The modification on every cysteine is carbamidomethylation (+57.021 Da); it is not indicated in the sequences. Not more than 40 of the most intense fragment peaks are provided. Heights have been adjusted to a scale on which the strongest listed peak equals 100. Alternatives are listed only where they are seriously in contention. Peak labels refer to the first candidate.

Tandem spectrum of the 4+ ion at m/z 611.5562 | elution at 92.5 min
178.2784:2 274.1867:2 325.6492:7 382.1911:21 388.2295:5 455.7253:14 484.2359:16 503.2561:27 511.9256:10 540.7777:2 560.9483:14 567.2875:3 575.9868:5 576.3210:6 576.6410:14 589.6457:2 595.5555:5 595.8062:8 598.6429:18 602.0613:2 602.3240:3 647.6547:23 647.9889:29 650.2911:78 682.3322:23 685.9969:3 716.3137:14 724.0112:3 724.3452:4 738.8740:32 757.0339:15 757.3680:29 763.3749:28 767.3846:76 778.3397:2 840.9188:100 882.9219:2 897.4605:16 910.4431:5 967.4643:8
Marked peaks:
840.9188 → b15^2
650.2911 → y5
767.3846 → b14^2
738.8740 → b13^2
757.3680 → b20^3 M+1
647.9889 → b17^3 M+1
763.3749 → y6
503.2561 → y4
682.3322 → b12^2
647.6547 → b17^3
382.1911 → y6^2
598.6429 → b16^3
897.4605 → b16^2
484.2359 → y8^2
757.0339 → b20^3
455.7253 → y7^2
560.9483 → b15^3
511.9256 → b14^3
595.8062 → parent-CH4SO^4 M+1
967.4643 → y8
325.6492 → y5^2
910.4431 → y7
595.5555 → parent-CH4SO^4
388.2295 → y3
724.3452 → b19^3 M+1
724.0112 → b19^3
685.9969 → b18^3
567.2875 → b5
274.1867 → y2
540.7777 → y9^2
Leading candidate: RSPPELGERPDEIGFIM[+15.9949]DNVR
Confidence: confident, 99%
Elemental formula: C104H167N31O35S; Matched intensity: 92%; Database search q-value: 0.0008; Protein match: Plexin-A1 (Plxna1, P70206); Position in protein: 1112-1132; Taxon: Mus musculus; Order taken from the database: R1-E5, L6-E12

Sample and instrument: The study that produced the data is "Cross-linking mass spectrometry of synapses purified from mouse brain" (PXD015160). Organism(s): Mus musculus. Sample details: material: hippocampal synaptosomes; treatment: DSSO cross-linking. Digestion protease: trypsin. Precursors were fragmented using CID; instrument: LTQ Orbitrap.